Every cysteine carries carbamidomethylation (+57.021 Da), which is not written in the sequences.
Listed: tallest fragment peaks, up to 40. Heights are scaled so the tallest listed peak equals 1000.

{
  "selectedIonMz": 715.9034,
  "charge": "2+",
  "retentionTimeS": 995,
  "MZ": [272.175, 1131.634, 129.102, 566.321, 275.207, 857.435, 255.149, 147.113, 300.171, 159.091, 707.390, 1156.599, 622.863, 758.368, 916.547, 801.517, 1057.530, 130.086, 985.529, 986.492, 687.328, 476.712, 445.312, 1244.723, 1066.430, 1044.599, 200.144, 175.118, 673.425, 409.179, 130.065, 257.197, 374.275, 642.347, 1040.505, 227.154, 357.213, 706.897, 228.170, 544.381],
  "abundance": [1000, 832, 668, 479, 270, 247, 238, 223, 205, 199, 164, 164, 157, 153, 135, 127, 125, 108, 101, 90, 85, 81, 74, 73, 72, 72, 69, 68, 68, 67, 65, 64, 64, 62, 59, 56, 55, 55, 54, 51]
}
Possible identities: {"WISQDKEVAVKK": "very high, 99%"}
Formula: C65H107N17O19; Calculated mass: 1429.7929 Da; Precursor mass error: -0.5 ppm; Protein: Mitogen-activated protein kinase kinase kinase 20 (MAP3K20, Q9NYL2); Location: 35-46; Species: Homo sapiens; Observed mass: 1429.792 Da
Matched peaks: 129.102: y1-H2O, 130.086: y1-NH3, 147.113: y1, 159.091: immonium W, 228.170: int(VK), 257.197: y2-H2O, 272.175: a2, 275.207: y2, 300.171: b2, 357.213: int(KEV), 374.275: y3, 445.312: y4, 544.381: y5, 566.321: y10++, 622.863: y11++, 673.425: y6, 706.897: precursor-H2O++, 707.390: precursor-NH3++, 801.517: y7, 916.547: y8, 986.492: b8, 1040.505: b9-NH3, 1044.599: y9, 1057.530: b9, 1131.634: y10, 1156.599: b10, 1244.723: y11

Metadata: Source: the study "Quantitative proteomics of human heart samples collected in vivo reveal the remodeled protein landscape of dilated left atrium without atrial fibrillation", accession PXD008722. The biological material was derived from Homo sapiens. Recorded for this sample: material: right atrium biopsy; clinical group: mitral valve regurgitation; fraction: 1. Cleaved with trypsin. Acquisition details: instrument Q Exactive, fragmentation HCD.